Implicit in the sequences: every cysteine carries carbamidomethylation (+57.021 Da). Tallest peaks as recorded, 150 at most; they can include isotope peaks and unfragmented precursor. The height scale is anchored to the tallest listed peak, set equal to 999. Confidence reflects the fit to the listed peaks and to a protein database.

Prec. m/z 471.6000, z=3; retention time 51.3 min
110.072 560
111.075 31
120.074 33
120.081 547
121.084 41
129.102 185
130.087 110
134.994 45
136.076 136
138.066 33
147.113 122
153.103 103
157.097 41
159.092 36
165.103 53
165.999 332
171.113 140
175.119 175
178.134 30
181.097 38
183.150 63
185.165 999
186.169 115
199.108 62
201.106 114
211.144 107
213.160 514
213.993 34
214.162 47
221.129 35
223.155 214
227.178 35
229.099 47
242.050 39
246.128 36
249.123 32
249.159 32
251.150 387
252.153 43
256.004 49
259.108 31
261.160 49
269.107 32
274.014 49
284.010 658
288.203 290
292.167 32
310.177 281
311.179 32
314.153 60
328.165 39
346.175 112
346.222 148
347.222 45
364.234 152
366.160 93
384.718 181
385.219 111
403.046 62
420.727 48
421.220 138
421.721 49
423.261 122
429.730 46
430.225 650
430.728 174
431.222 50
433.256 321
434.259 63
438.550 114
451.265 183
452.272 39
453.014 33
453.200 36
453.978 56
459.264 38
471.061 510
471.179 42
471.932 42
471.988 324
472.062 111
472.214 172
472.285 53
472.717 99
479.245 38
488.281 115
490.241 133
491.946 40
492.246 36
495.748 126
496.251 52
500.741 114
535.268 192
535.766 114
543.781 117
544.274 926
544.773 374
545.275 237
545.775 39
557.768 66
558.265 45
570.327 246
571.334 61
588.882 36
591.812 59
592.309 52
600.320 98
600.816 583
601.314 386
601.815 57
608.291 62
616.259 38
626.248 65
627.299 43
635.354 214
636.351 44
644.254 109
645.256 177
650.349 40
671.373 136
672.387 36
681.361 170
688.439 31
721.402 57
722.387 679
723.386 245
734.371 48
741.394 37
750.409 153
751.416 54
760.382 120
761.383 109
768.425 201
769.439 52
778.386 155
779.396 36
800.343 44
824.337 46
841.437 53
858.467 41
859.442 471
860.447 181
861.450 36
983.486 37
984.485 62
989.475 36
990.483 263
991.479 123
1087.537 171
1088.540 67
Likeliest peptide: IVLPMHSFAQ(deam)LR
Est. probability: 90%
Competing matches: nothing close
Modified residues: deamidation on Q10
Chemical formula: C65H105N17O16S
Error: +9.6 ppm
Share of listed intensity explained: 51%
Bonds covered: 10 of 11
Protein's organism: Homo sapiens
Neutral mass: 1411.778 Da
Identified fragments: 110.07 is imm H; 111.08 is imm H isotope; 120.08 is imm F; 121.08 is imm F isotope; 175.12 is y1; 183.15 is internal LP-CO; 185.17 is a2; 186.17 is a2 isotope; 201.11 is internal PM-CO; 211.14 is internal LP; 213.16 is b2; 214.16 is b2 isotope; 229.10 is internal PM; 269.11 is internal MH; 288.20 is y2; 366.16 is internal PMH; 421.22 is y7-H2O 2+; 421.72 is y7-H2O 2+ isotope; 430.23 is y7 2+; 430.73 is y7 2+ isotope; 479.25 is internal LPMH; 488.28 is y4; 495.75 is y8 2+; 496.25 is y8 2+ isotope; 535.27 is y9-H2O 2+; 535.77 is y9-H2O 2+ isotope; 544.27 is y9 2+; 544.77 is y9 2+ isotope; 545.28 is y9 2+ 2nd isotope; 545.78 is y9 2+ 3rd isotope; 591.81 is y10-H2O 2+; 592.31 is y10-H2O 2+ isotope; 600.82 is y10 2+; 601.31 is y10 2+ isotope; 601.82 is y10 2+ 2nd isotope; 635.35 is y5; 650.35 is y11 2+; 722.39 is y6; 723.39 is y6 isotope; 841.44 is y7-H2O; 859.44 is y7; 860.45 is y7 isotope; 861.45 is y7 2nd isotope; 990.48 is y8; 991.48 is y8 isotope; 1087.54 is y9; 1088.54 is y9 isotope

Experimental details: Species sampled: Homo sapiens. Enzyme: trypsin. Fragmented using HCD.